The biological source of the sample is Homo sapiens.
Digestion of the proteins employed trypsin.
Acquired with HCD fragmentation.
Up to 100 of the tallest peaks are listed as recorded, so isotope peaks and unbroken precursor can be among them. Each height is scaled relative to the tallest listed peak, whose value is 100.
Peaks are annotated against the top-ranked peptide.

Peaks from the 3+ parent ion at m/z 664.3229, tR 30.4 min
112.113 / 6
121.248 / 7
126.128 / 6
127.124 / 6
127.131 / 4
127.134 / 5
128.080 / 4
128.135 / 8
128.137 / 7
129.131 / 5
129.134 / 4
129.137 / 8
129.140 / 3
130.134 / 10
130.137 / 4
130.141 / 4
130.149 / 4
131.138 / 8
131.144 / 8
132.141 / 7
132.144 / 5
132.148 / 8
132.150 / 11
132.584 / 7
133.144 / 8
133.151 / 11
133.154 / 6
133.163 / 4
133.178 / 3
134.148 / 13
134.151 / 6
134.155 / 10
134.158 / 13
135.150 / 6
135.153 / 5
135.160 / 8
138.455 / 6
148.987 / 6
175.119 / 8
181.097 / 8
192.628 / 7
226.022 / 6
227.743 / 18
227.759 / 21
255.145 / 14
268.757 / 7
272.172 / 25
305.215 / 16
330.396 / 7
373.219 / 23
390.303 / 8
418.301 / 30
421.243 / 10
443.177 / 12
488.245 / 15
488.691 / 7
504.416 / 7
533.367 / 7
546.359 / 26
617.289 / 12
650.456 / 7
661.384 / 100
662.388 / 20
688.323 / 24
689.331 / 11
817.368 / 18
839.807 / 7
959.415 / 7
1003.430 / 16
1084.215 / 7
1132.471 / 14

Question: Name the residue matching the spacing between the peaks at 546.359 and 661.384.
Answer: The gap comes to 115.025. The residue that fits is aspartate (D), residue mass 115.027.

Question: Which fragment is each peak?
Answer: y1 = 175.119, y2 = 272.172, y3 = 373.219, y4 = 488.245, y5 = 617.289, y6 = 688.323, y7 = 817.368, y9 = 1003.430, y10 = 1132.471, b1 = 418.301, b2 = 546.359, b3 = 661.384, y2-NH3 = 255.145, a1 = 390.303, internal-DPTE = 443.177, whole tag = 305.215, reporter ion = 126.128, reporter ion = 127.124, reporter ion = 127.131, reporter ion = 127.134, reporter ion = 128.135, reporter ion = 128.137, reporter ion = 129.131, reporter ion = 129.134, reporter ion = 129.137, reporter ion = 129.140, reporter ion = 130.134, reporter ion = 130.137, reporter ion = 130.141, reporter ion = 130.149, reporter ion = 131.138, reporter ion = 131.144, reporter ion = 132.141, reporter ion = 132.144, reporter ion = 132.148, reporter ion = 132.150, reporter ion = 133.144, reporter ion = 133.151, reporter ion = 133.154, reporter ion = 134.148, reporter ion = 134.151, reporter ion = 134.155, reporter ion = 134.158, reporter ion = 135.150, reporter ion = 135.153, reporter ion = 135.160, b3 isotope = 662.388, y6 isotope = 689.331

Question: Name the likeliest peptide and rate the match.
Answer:
1. (tmtpro)-IQDPTEDAEAEDTPR (0.99)

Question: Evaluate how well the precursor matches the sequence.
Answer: Theoretical m/z = 664.3223, thus error = +0.8 ppm.

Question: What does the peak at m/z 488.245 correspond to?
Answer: The ion observed at m/z 488.245 is y4. It represents the last 4 residues (DTPR), charge 1+.

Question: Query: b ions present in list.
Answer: b1, b2 and b3.